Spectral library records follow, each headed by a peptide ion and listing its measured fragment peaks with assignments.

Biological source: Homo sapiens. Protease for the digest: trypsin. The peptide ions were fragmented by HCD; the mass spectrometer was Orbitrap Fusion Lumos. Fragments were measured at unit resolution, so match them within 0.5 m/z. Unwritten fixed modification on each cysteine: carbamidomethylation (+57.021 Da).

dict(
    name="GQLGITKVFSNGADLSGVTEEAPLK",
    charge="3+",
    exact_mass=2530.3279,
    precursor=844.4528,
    peak_list=[
    (120.12,37.7,"imm. F"),
    (129.08,64.4,"y1-H2O"),
    (147.06,25.3,"y1"),
    (186.08,83.2,"b2"),
    (201.19,28.4),
    (210.02,25.7),
    (211.04,29.6),
    (244.18,34.0),
    (357.24,88.6,"y3"),
    (358.24,29.3,"y3 isotope"),
    (428.29,35.7,"y4"),
    (566.31,39.7),
    (686.41,31.5,"y6"),
    (694.98,41.2,"b14++"),
    (747.49,26.3),
    (771.93,30.4),
    (787.46,66.3,"y7"),
    (788.45,39.1,"y7 isotope"),
    (827.38,25.7),
    (835.63,40.2),
    (838.20,26.9),
    (840.40,26.9),
    (886.50,45.1,"y8"),
    (912.43,41.4),
    (920.63,27.1),
    (926.73,28.7),
    (934.56,38.6),
    (943.50,74.1,"y9"),
    (944.51,58.4),
    (945.66,29.9),
    (951.16,46.5),
    (1030.51,100.0,"y10"),
    (1031.50,56.6),
    (1032.44,42.3),
    (1090.50,31.2),
    (1117.23,28.9,"y22++"),
    (1143.64,34.8,"y11"),
    (1173.91,27.0,"y23++"),
    (1258.61,35.7,"y12"),
    (1259.69,27.9,"y12 isotope")
]
)
Match confidence: firm